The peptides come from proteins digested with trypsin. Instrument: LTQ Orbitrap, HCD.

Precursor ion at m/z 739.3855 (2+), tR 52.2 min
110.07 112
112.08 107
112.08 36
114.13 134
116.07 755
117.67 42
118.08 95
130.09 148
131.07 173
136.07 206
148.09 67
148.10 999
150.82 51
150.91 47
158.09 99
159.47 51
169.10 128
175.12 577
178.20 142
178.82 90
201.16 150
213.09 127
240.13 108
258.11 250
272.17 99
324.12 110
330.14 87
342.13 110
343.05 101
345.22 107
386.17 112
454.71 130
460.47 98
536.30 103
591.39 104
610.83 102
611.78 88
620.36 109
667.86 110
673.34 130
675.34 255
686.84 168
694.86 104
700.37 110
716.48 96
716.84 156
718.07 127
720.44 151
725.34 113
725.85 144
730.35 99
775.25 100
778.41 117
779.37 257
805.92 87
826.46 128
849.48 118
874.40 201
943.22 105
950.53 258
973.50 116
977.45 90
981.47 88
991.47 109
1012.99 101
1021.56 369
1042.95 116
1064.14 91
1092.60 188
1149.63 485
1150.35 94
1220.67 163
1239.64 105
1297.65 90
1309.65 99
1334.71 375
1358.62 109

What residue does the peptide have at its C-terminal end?
R = arginine.

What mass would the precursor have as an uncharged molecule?
A neutral mass of 1476.756 Da follows from (m/z − 1.00728) × 2.

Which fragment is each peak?
y1 175.12, y4 591.39, y5 720.44, y6 849.48, y7 950.53, y8 1021.56, y9 1092.60, y10 1149.63, y11 1220.67, y11^2 610.83, y12 1334.71, y12^2 667.86, b2 258.11, b4 386.17, y1-NH3 158.09, a1 116.07

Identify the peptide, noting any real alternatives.
[Dimethyl]-DNAGAATEEFIK[Dimethyl]R
How sure: 90%
Next best: none found

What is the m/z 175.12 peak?
It is y1 at m/z 175.12: the last residue (R), charge 1+.